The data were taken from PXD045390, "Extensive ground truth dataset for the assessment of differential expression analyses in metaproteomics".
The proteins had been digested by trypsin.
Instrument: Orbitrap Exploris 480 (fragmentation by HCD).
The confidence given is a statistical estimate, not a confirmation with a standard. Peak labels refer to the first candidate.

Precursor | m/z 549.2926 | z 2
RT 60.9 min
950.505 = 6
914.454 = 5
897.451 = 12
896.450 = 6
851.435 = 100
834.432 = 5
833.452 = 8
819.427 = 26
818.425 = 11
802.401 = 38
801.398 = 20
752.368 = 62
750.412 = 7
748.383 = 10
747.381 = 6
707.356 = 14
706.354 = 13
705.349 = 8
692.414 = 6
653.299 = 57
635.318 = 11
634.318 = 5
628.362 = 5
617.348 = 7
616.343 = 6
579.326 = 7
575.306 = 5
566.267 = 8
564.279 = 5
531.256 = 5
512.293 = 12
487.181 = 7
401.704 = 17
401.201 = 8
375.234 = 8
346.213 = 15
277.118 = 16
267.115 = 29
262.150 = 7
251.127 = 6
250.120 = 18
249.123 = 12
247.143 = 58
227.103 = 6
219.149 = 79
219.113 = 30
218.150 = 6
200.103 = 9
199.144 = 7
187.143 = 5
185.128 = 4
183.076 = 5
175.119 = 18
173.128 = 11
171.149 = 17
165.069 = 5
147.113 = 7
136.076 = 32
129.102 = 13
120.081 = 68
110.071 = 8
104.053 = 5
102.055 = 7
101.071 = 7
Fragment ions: y(1) +R = 175.119 | y(4) +NNY = 566.267 | y(5) +S = 653.299 | y(6) +V = 752.368 | y(7) +V = 851.435 | y(8) +V = 950.505 | b(2) +FV = 247.143 | b(3) +V = 346.213 | a(2) = 219.149 | VV-CO internal = 171.149 | VV internal = 199.144 | immonium F = 120.081 | immonium Y = 136.076
Top hit: FVVVSNNYR
Certainty: very high
Mods: none
Elemental formula: C50H76N14O14
Precursor mass error: +3.7 ppm
Intensity explained: 51%
Backbone bonds with an ion: 6 of 8
Neutral mass: 1096.571 Da
Residues the ladder does not order: N6-Y8